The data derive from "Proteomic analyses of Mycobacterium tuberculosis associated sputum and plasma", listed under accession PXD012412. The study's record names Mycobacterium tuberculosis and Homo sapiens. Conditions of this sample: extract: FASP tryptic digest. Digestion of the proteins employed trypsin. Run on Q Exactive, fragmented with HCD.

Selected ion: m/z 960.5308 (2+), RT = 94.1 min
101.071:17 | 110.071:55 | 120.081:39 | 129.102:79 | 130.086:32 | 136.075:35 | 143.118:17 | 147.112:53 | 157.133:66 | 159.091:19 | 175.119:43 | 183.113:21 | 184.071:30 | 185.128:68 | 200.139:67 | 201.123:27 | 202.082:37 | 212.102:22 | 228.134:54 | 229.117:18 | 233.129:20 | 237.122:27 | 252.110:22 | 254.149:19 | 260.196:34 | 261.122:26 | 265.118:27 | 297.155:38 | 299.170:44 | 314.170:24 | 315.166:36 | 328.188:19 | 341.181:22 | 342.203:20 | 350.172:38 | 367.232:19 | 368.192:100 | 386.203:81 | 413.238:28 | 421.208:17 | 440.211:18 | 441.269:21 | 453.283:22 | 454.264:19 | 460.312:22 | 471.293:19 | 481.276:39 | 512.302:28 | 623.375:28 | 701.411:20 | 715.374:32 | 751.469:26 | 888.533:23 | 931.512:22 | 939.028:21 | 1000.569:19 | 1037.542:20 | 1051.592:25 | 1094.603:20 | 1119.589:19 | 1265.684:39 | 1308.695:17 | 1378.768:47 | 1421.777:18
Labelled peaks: nothing assigned
Peptide: none found